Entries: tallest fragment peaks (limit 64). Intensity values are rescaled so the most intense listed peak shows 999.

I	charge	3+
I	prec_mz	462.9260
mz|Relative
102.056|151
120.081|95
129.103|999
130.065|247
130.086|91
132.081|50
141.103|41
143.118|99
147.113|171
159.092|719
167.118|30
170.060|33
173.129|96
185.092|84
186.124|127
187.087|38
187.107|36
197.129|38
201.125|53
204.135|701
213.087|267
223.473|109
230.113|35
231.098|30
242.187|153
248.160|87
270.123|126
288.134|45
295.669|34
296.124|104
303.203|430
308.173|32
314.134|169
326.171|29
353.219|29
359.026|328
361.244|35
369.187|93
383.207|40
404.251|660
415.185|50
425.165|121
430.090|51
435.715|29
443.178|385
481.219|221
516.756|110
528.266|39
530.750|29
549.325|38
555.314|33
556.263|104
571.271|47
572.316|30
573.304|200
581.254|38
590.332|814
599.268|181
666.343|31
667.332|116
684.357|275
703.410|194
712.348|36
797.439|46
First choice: LKPDTEIWTVGK, 99%
Formula: C64H103N15O19 | Theoretical neutral mass: 1385.7555 Da | Intensity explained: 73% | Cleavages seen: 8 of 11 | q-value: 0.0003 | Organism: Verticillium dahliae | Measured neutral mass: 1385.756 Da | Cleavage: one end was not made by the enzyme
Annotation: 102.056 = E immonium, 129.103 = y1-H2O, 130.086 = y1-NH3, 147.113 = y1, 159.092 = W immonium, 173.129 = internal TV-CO, 185.092 = internal PD-CO, 186.124 = y2-H2O, 187.107 = y2-NH3, 201.125 = internal TV, 204.135 = y2, 213.087 = internal PD, 231.098 = internal TE, 242.187 = b2, 270.123 = internal WT-H2O, 288.134 = internal WT, 295.669 = y5 2+, 296.124 = internal PDT-H2O, 303.203 = y3, 314.134 = internal PDT, 404.251 = y4, 443.178 = internal PDTE, 555.314 = b5, 556.263 = internal PDTEI, 572.316 = y5-H2O, 590.332 = y5, 666.343 = b6-H2O, 667.332 = b6-NH3, 684.357 = b6, 703.410 = y6, 797.439 = b7

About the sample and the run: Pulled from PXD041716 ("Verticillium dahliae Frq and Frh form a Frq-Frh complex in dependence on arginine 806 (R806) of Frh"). Source organism: Verticillium dahliae JR2. The sample: strain: JR2; material: mycelium; medium: simulated xylem medium; time: 2 days; extract: GFP pull-down eluate. The protease used was trypsin. Measured on Q Exactive HF. The peak lists were processed by MaxQuant, which moves fragments of known charge to their 1+ m/z.